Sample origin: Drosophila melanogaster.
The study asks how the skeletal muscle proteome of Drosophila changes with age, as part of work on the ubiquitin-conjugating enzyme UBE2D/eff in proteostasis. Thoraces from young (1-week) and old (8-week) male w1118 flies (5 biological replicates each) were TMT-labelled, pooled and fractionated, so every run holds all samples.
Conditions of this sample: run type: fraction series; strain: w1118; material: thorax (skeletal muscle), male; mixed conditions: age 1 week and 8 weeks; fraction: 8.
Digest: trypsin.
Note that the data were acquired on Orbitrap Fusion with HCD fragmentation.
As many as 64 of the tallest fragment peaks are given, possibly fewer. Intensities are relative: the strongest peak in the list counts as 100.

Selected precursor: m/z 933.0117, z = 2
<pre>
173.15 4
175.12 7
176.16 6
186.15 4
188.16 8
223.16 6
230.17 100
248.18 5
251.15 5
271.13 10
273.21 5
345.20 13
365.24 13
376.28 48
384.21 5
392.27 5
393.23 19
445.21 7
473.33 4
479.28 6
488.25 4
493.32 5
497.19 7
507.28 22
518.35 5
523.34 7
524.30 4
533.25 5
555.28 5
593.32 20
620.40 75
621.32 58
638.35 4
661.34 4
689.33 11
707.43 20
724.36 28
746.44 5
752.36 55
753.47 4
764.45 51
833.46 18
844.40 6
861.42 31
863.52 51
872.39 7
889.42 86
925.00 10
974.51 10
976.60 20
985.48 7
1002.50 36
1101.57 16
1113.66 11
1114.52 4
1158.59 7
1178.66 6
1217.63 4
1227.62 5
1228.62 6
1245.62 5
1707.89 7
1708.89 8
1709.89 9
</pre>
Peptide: [TMT6plex]-YNNMHIVGSPFK[TMT6plex]
Posterior probability: 99%
Elemental formula: C80[13C]8H135N19[15N]2O21S; Calculated mass: 1864.0071 Da; Explained intensity: 81%; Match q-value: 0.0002; Order not shown by the fragments: none
Matched peaks:
223.16	int HI-CO
230.17	tag ion
251.15	int HI
365.24	a1+
376.28	y1+
393.23	b1+
479.28	a2+
497.19	int NNMH
507.28	b2+
523.34	y2+
593.32	a3+
620.40	y3+
621.32	b3+
707.43	y4+
724.36	a4+
746.44	y5-H2O+
752.36	b4+
764.45	y5+
861.42	a5+
863.52	y6+
872.39	b5-NH3+
889.42	b5+
974.51	a6+
976.60	y7+
985.48	b6-NH3+
1002.50	b6+
1101.57	b7+
1113.66	y8+
1158.59	b8+
1217.63	a9+
1227.62	b9-H2O+
1228.62	b9-H2O+ M+1
1245.62	b9+